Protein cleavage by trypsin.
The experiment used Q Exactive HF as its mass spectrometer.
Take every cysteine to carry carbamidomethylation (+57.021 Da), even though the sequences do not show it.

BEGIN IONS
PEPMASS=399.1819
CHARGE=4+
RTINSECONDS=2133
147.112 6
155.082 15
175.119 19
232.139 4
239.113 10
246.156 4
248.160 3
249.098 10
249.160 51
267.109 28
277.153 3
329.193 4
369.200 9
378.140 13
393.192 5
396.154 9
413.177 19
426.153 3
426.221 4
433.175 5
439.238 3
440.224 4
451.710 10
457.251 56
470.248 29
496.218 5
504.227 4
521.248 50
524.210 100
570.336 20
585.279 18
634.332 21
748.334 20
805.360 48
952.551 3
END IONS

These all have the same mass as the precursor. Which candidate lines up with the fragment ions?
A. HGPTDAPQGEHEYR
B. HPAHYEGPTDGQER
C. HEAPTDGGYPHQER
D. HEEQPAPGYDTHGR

HEEQPAPGYDTHGR, option D. How many b and y ions does each candidate match? 2 for A, 1 for B, 2 for C and 11 for D.

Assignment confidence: confident, 99%
Labelled peaks:
* 524.210 = b4
* 805.360 = y7
* 470.248 = y4
* 267.109 = b2
* 748.334 = y6
* 175.119 = y1
* 585.279 = y5
* 155.082 = internal-PG
* 378.140 = b3-H2O
* 451.710 = y8++
* 239.113 = a2
* 249.098 = b2-H2O
* 369.200 = y3
* 396.154 = b3
* 433.175 = internal-PGYD
* 496.218 = b9-H2O++
* 232.139 = y2